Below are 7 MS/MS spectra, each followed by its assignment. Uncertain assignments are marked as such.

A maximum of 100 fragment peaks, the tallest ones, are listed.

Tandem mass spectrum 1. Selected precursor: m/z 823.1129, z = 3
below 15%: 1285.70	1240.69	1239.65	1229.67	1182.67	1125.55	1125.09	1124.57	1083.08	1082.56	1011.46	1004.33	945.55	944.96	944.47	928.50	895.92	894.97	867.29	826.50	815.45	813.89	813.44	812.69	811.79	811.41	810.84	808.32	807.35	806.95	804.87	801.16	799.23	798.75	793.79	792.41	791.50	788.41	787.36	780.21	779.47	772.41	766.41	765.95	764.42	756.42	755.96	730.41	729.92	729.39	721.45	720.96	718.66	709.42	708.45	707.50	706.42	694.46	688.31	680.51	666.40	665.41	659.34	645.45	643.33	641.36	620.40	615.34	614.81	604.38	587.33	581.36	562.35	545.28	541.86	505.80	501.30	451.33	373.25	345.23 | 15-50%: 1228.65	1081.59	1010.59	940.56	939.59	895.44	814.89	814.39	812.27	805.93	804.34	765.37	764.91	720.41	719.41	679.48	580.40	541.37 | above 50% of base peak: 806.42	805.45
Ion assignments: 451.33 y1, 580.40 y2, 679.48 y3, 826.50 y4, 939.59 y5, 1182.67 y8, 1239.65 y9, 620.40 y9^2, 1081.59 b8, 1228.65 b9, 614.81 b9^2, 1285.70 b10, 643.33 b10^2, 895.44 b15^2, 944.47 b16^2, 562.35 y2-H2O, 505.80 y6^2 or b7^2, 729.39 y11^2 or b12^2, 755.96 b13-H2O^2 or y12-H2O^2, 764.91 y12^2 or b13^2, 1010.59 b7 or y6, 581.36 y2 13C, 680.51 y3 13C, 940.56 y5 13C, 1082.56 b8 13C, 1229.67 b9 13C, 1240.69 y9 13C
ID: [+304.2054]-AYSEALAAFGN[+0.9840]GALFVEK[+304.2054] [90%]
Formula: C100[13C]14H175N25[15N]2O33
Theoretical neutral mass: 2466.3256 Da
Matched intensity: 31%
Neutral mass: 2466.317 Da

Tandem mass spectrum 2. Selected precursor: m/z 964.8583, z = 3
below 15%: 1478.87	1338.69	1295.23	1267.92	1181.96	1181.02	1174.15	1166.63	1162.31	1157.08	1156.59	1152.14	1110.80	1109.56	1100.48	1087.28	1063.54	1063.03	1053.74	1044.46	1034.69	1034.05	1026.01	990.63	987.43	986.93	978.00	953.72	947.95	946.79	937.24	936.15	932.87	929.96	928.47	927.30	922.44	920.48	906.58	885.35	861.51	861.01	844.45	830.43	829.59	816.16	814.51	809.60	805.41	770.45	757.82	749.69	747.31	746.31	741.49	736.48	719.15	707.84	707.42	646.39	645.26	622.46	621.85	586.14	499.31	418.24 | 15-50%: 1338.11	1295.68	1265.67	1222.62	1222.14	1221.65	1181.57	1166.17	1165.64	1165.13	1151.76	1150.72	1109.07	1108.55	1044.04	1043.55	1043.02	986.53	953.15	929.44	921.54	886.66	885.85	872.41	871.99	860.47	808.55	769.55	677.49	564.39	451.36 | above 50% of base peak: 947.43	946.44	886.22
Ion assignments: 451.36 y1, 564.39 y2, 677.49 y3, 808.55 y4, 921.54 y5, 1150.72 y7, 1265.67 y8, 1063.03 y16^2, 1181.57 y18^2, 418.24 b1, 769.55 b4, 621.85 b8^2, 707.42 b10^2, 814.51 b12^2, 871.99 b13^2, 986.53 b15^2, 1043.02 b16^2, 1108.55 b17^2, 1165.13 b18^2, 1221.65 b19^2, 1034.05 b16-H2O^2, 741.49 a4, 770.45 b4 13C, 809.60 y4 13C, 922.44 y5 13C, 1151.76 y7 13C
ID: [+304.2054]-IITHPNFN[+0.9840]GNTLDNDIMLIK[+304.2054] [85%]; [+304.2054]-IITHPN[+0.9840]FNGNTLDNDIMLIK[+304.2054] [10%]
Formula: C115[13C]14H210N32[15N]2O38S
Theoretical neutral mass: 2891.5676 Da
Matched intensity: 31%
Neutral mass: 2891.553 Da

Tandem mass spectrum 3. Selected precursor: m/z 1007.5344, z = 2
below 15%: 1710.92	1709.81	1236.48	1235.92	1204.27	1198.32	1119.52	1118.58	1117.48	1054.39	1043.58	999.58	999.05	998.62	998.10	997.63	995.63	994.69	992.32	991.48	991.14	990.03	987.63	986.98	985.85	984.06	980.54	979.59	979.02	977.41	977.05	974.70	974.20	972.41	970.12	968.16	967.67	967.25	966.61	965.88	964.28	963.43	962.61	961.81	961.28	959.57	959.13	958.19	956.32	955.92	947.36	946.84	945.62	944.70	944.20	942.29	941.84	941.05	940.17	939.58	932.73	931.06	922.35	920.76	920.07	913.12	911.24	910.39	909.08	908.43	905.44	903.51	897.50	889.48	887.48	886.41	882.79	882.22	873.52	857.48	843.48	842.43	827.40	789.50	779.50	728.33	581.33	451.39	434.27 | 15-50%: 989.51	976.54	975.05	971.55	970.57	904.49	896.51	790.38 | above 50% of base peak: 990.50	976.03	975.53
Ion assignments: no assignments
ID: no reliable match
Neutral mass: 2013.054 Da

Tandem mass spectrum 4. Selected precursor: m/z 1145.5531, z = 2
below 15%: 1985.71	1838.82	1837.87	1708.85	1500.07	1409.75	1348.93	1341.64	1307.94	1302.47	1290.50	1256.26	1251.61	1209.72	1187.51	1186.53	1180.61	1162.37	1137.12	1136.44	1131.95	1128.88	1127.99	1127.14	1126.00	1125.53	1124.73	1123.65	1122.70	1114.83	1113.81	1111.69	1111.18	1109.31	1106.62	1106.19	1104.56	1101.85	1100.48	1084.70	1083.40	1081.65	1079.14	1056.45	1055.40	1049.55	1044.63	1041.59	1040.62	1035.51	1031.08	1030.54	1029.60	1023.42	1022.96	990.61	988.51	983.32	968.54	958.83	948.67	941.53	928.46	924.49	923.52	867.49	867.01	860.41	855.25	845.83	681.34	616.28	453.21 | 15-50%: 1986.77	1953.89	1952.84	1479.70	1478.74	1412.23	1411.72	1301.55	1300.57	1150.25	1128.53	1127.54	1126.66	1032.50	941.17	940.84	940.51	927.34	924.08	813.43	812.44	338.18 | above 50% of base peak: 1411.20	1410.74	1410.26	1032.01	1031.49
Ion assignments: 338.18 y2, 453.21 y3, 681.34 y5, 812.44 y6, 927.34 y7, 1055.40 y8, 1186.53 y9, 1300.57 y10, 867.01 y11^2, 923.52 y12^2, 1031.49 y14^2, 990.61 b6, 1104.56 b7, 1478.74 b10, 1708.85 b12, 1837.87 b13, 1952.84 b14, 813.43 y6 13C, 928.46 y7 13C, 1056.45 y8 13C, 1187.51 y9 13C, 1301.55 y10 13C, 1479.70 b10 13C, 1838.82 b13 13C, 1953.89 b14 13C
ID: LDSELK[+304.2054]NMQDMVEDYR [99%]
Formula: C89[13C]7H156N25[15N]O34S2
Theoretical neutral mass: 2289.0924 Da
Matched intensity: 29%
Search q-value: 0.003
Neutral mass: 2289.092 Da

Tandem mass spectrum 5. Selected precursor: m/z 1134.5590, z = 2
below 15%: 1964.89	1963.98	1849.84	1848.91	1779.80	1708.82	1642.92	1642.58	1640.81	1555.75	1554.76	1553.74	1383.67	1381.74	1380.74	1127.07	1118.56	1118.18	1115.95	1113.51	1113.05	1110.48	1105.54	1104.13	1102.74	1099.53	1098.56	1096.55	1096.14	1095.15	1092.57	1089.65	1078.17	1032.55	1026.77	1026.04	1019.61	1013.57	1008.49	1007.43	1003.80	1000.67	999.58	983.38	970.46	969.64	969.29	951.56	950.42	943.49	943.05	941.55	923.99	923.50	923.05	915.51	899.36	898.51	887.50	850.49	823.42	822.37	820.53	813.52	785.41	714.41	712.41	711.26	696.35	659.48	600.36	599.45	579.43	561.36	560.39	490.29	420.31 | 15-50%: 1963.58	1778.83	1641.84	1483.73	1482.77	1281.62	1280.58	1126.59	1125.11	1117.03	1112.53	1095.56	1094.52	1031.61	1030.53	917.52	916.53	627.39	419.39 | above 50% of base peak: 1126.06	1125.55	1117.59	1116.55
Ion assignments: 560.39 y6, 822.37 y8, 950.42 y9, 1007.43 y10, 1094.52 y11, 1280.58 y12, 1482.77 y14, 1553.74 y15, 1640.81 y16, 1848.91 y18, 419.39 b1, 490.29 b2, 627.39 b3, 714.41 b4, 785.41 b5, 696.35 b4-H2O, 969.64 b7-H2O, 599.45 a3, 1125.11 p-H2O^2, 420.31 b1 13C, 1008.49 y10 13C, 1483.73 y14 13C
ID: [+304.2054]-NAHSATTWSGQYVGGAEAR at M+1 [95%]; [+304.2054]-NAHSATTWSGQ[+0.9840]YVGGAEAR [5%]
Formula: C90[13C]7H147N30[15N]O32
Theoretical neutral mass: 2266.1034 Da
Matched intensity: 20%
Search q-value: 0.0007
Neutral mass: 2267.103 Da (M+1 peak)

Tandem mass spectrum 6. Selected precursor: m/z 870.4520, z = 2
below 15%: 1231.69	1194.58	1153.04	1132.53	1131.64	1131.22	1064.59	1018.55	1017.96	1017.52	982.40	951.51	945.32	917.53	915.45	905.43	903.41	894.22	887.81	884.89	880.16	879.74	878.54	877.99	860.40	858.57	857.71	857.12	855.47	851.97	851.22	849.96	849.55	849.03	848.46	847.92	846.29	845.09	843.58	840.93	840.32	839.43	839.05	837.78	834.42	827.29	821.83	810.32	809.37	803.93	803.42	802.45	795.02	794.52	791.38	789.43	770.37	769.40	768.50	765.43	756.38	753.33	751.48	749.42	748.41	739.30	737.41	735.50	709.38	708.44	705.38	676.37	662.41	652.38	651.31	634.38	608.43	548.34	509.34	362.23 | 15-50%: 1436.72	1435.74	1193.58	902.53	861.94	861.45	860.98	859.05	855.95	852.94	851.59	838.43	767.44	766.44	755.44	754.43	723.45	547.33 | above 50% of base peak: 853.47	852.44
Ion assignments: 547.33 y5, 676.37 y6, 789.43 y7, 902.53 y8, 1017.52 y9, 1132.53 y10, 1231.69 y11, 362.23 b1, 509.34 b2, 608.43 b3, 723.45 b4, 838.43 b5, 951.51 b6, 1064.59 b7, 1193.58 b8, 705.38 b4-H2O, 1436.72 a11, 861.45 p-H2O^2, 548.34 y5 13C, 903.41 y8 13C, 1194.58 b8 13C
ID: [+304.2054]-GFVDDIIQ[+0.9840]PSSTR [40%]
Neutral mass: 1738.889 Da

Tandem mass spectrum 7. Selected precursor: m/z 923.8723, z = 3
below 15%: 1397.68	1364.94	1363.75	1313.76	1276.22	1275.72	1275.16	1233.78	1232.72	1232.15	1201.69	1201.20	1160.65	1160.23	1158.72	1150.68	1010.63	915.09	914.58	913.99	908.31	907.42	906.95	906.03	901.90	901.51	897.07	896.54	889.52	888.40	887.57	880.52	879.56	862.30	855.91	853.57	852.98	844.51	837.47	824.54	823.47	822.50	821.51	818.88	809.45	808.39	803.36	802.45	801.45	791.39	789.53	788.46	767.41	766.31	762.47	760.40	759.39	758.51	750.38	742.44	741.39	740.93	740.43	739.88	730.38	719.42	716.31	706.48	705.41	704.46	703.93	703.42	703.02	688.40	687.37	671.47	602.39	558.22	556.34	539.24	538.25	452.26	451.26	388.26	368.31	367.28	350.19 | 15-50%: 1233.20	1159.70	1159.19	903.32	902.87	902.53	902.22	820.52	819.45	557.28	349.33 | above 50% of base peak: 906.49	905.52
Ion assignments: no assignments
ID: no peptide assigned
Neutral mass: 2768.595 Da

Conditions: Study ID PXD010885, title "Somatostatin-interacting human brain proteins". Organism: Homo sapiens. Affinity capture interactome study identifying human brain proteins that bind somatostatin. Biotinylated SST28, SST14 and a truncated control peptide (SST14Δ7–10) were used as baits on streptavidin beads with frontal lobe extracts from three non-dementia brains; eluates were iTRAQ 8-plex labelled and pooled for relative quantitation. Experimental condition: material: brain frontal lobe extract; clinical group: non-dementia postmortem; extract: streptavidin affinity capture eluate with biotinylated somatostatin peptide baits; mixed baits: SST28, SST14, SST14Δ7–10 control. Digestion enzyme: trypsin. Mass spectrometer Orbitrap Fusion ETD, fragmentation CID. Fragment masses are of low resolution, good to about 0.5 m/z.